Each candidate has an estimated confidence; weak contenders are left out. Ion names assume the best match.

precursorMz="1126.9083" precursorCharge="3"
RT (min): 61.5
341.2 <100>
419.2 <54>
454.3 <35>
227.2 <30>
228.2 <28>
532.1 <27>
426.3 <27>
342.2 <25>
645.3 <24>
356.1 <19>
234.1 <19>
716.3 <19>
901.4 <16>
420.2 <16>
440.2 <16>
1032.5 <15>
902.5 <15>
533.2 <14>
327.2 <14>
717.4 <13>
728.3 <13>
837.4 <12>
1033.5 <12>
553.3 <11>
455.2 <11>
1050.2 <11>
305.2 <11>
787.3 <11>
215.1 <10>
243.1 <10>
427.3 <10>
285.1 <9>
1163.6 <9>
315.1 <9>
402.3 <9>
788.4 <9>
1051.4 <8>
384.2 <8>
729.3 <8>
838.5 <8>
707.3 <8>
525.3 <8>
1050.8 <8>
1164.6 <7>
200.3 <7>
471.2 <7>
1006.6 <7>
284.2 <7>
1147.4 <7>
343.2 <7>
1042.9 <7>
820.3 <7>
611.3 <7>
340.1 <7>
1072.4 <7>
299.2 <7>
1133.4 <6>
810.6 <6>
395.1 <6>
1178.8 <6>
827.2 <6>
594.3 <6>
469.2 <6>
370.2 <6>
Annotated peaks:
234.1,y2 +SK
305.2,y3 +A
419.2,y4 +N
532.1,y5 +I
645.3,y6 +L
716.3,y7 +A
787.3,y8 +A
901.4,y9 +N
1032.5,y10 +M
1163.6,y11 +M
1050.2,y20 2+
227.2,b2 +II
341.2,b3 +N
454.3,b4 +I
553.3,b5 +V
837.4,b8 +GNL
810.6,b15 2+
707.3,b7-NH3
820.3,b8-NH3
1006.6,b9-NH3
525.3,a5
420.2,y4 isotope
455.2,b4 isotope
838.5,b8 isotope
1033.5,y10 isotope
1164.6,y11 isotope
Ranking:
1) IINIVGNLWKEPGANM[+15.9949]FTNSMMNAALINASK	75%
2) IINIVGNLWKEPGANMFTNSM[+15.9949]MNAALINASK	20%
Protein: NADPH-dependent reductase BacG (bacG, P39644)
Residues: 136-166
Taxon: Bacillus subtilis

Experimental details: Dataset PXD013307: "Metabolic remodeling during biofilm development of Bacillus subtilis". The sample originates from Bacillus subtilis subsp. subtilis NCIB 3610 = ATCC 6051 = DSM 10. Recorded for this sample: strain: NCIB 3610; material: pellicle biofilm cells; time: 28 h. The protease here was trypsin. The fragments were produced by HCD. Fragment tolerance: 0.5 m/z.